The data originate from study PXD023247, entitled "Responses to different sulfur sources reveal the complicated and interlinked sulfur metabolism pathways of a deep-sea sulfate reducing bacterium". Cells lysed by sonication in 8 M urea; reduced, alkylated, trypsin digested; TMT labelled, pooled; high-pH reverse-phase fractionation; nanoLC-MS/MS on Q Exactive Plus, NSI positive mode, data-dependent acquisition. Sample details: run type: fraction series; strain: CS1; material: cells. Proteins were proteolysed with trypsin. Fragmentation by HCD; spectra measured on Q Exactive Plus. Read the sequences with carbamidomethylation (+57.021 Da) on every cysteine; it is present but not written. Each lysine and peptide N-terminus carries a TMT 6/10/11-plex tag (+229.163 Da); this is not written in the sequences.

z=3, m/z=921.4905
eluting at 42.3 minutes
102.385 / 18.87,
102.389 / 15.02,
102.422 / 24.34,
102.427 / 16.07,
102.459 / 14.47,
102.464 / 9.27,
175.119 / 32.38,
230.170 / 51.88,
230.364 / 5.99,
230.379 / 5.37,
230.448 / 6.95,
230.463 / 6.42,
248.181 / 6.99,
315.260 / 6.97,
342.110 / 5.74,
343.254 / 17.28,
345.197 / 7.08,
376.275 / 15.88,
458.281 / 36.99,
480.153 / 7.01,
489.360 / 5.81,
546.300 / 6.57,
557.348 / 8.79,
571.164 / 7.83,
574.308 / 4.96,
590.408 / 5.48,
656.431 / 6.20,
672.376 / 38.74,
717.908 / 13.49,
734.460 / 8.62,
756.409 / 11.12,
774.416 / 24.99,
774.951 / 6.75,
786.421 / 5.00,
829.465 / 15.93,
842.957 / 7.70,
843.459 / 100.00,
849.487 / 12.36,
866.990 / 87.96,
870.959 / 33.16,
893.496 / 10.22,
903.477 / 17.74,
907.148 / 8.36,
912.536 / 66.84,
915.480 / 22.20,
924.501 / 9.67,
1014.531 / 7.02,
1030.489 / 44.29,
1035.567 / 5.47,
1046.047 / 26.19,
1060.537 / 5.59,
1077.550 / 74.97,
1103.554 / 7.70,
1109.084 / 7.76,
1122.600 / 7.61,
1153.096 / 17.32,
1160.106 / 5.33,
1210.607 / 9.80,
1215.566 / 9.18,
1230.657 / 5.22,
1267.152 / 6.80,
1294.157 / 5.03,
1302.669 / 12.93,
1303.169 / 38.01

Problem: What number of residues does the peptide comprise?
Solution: Residue count: 21.

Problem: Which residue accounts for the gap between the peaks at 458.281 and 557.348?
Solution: A residue mass of 99.068, that of valine (V), matches the observed gap of 99.067.

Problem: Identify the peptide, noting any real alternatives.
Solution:
- LDVDNEDGQLKPGMFVTAAQR (prob. 99%)

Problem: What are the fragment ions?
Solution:
- 175.119: y1
- 546.300: y5
- 1077.550: y10
- 717.908: y11^2
- 866.990: y14^2
- 924.501: y15^2
- 1046.047: y17^2
- 1103.554: y18^2
- 1153.096: y19^2
- 1210.607: y20^2
- 343.254: b1
- 458.281: b2
- 557.348: b3
- 672.376: b4
- 786.421: b5
- 1030.489: b7
- 1215.566: b9
- 843.459: b11^2
- 1109.084: b16^2
- 315.260: a1
- 656.431: GQLK internal
- 230.170: intact tag

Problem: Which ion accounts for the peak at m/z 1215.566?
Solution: The peak at m/z 1215.566 is the ion b9, which here means the first 9 residues (LDVDNEDGQ), charge 1+.

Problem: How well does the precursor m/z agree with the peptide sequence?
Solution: The mass error is +0.8 ppm, as the calculated m/z is 921.4898.